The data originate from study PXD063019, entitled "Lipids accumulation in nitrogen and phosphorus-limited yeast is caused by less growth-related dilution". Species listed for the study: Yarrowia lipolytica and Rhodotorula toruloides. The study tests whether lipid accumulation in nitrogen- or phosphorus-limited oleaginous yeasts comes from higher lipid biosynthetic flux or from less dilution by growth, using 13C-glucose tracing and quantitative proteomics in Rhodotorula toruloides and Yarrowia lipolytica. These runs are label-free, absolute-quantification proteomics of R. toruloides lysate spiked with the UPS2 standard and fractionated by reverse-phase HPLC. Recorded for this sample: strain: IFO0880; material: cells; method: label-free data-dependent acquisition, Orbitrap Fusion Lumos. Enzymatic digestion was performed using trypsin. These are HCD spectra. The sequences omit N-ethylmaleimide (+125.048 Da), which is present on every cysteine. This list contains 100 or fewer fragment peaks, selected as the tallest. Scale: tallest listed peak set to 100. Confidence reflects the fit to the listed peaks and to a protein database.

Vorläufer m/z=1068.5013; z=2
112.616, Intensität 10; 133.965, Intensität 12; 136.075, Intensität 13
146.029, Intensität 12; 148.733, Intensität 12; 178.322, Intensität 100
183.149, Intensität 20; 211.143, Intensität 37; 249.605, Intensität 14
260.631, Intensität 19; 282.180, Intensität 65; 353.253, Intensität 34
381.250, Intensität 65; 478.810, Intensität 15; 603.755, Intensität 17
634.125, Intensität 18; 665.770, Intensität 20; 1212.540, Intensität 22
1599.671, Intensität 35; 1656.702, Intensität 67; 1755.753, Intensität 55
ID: PLAVVGGGDSACEEAMYLTK [0.90]
PTMs: only the fixed ones; Chemical formula: C92H146N22O32S2; Intensity explained: 62%; Measured neutral mass: 2134.988 Da; Order taken from the database: P1-L2, G7-A11, C12-K20
Marked peaks:
Imm-Y 136.075
a2 183.149
b2 211.143
b3 282.180
a4 353.253
b4 381.250
y9 1212.540
y14 1599.671
y15 1656.702
y16 1755.753